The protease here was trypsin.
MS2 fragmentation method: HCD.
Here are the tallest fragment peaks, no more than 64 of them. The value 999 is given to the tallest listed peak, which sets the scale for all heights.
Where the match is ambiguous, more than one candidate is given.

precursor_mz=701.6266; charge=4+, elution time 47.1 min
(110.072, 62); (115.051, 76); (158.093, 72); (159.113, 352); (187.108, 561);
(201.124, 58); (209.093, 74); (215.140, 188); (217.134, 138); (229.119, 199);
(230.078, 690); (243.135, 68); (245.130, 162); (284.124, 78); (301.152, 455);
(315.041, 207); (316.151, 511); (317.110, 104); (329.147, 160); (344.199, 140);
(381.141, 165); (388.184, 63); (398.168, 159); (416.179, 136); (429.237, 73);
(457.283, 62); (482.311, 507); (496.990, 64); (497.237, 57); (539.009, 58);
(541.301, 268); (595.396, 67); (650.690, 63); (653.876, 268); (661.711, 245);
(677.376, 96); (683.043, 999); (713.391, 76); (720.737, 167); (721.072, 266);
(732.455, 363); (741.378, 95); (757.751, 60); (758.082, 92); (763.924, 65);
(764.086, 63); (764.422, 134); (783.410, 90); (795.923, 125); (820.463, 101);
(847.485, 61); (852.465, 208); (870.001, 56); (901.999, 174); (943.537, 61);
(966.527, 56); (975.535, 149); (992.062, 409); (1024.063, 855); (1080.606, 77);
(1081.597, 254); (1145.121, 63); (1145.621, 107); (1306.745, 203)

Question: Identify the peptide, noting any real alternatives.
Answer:
- GGDVSVELPFVLM[+15.9949]HPKPHDHIPLPR | 99%

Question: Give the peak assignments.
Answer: 482.311 = y4; 595.396 = y5; 732.455 = y6; 847.485 = y7; 1081.597 = y9; 541.301 = y9++; 1306.745 = y11; 653.876 = y11++; 795.923 = y13++; 852.465 = y14++; 901.999 = y15++; 975.535 = y16++; 650.690 = y16+++; 1024.063 = y17++; 683.043 = y17+++; 1080.606 = y18++; 720.737 = y18+++; 1145.121 = y19++; 115.051 = b2; 230.078 = b3; 329.147 = b4; 416.179 = b5; 158.093 = y1-NH3; 966.527 = y8-H2O; 763.924 = y13-CH4SO++; 820.463 = y14-CH4SO++; 870.001 = y15-CH4SO++; 943.537 = y16-CH4SO++; 992.062 = y17-CH4SO++; 398.168 = b5-H2O; 497.237 = b6-H2O; 301.152 = a4; 388.184 = a5; 159.113 = internal VS-CO; 187.108 = internal VS; 201.124 = internal VE-CO; 215.140 = internal EL-CO; 217.134 = internal PF-CO; 229.119 = internal VE; 243.135 = internal EL; 245.130 = internal PF; 316.151 = internal SVE; 344.199 = internal PFV; 429.237 = internal SVEL; 457.283 = internal LPFV; 741.378 = internal PFVLM[+15.9949]H; 110.072 = imm H; 721.072 = y18+++ M+1; 1145.621 = y19++ M+1

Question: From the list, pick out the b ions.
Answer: b2, b3, b4 and b5.

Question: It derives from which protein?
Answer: Beta-arrestin-2 (ARRB2, P32121), residues 333 to 357.

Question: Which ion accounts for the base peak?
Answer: m/z 683.043: y17+++, the last 17 residues (PFVLMHPKPHDHIPLPR), charge 3+.

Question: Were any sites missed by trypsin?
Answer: Missed sites: 0.